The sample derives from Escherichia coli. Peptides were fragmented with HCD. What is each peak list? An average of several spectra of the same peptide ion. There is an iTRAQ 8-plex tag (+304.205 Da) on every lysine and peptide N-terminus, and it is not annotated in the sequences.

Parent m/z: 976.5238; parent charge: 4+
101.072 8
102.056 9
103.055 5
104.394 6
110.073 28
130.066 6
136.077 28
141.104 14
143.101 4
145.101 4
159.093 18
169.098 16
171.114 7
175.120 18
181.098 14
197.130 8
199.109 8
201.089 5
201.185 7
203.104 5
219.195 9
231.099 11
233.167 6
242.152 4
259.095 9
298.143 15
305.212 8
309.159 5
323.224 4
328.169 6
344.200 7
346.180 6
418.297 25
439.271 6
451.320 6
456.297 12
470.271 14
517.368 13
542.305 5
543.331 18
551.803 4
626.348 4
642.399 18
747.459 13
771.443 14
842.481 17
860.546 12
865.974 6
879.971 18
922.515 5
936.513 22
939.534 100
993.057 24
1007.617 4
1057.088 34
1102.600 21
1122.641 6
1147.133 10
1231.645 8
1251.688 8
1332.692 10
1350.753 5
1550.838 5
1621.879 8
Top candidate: IVTEIFDEVAEAHLIQPTFITEYPAEVSPLAR
Certainty: 99%
Not ruled out: none close
Modifications: only the fixed ones; Elemental formula: C173[13C]7H280N41[15N]O54; Monoisotopic mass: 3902.0660 Da; Share of listed intensity explained: 85%; Bond coverage: 24 of 31
Fragment assignments:
101.072 8 imm. Q
102.056 9 imm. E
103.055 5 ?
104.394 6 ?
110.073 28 imm. H
130.066 6 ?
136.077 28 imm. Y
141.104 14 int PA-CO
143.101 4 ?
145.101 4 ?
159.093 18 ?
169.098 16 int PA
171.114 7 int VA
175.120 18 y1
181.098 14 int PT-H2O
197.130 8 ?
199.109 8 int PT
201.089 5 int AE
201.185 7 ?
203.104 5 int TE-CO
219.195 9 ?
231.099 11 int TE
233.167 6 ?
242.152 4 int IQ
259.095 9 ?
298.143 15 int PAE
305.212 8 cleaved tag
309.159 5 ?
323.224 4 ?
328.169 6 int PTF-H2O
344.200 7 ?
346.180 6 int PTF
418.297 25 b1
439.271 6 y4-NH3
451.320 6 ?
456.297 12 y4
470.271 14 y9^2
517.368 13 b2
542.305 5 ?
543.331 18 y5
551.803 4 y10^2
626.348 4 ?
642.399 18 y6
747.459 13 b4
771.443 14 y7
842.481 17 y8
860.546 12 b5
865.974 6 ?
879.971 18 b13^2
922.515 5 y9-NH3
936.513 22 b14^2
939.534 100 y9
993.057 24 b15^2
1007.617 4 b6
1057.088 34 b16^2
1102.600 21 y10
1122.641 6 b7
1147.133 10 b18-H2O^2
1231.645 8 y11
1251.688 8 b8
1332.692 10 y12
1350.753 5 b9
1550.838 5 b11
1621.879 8 b12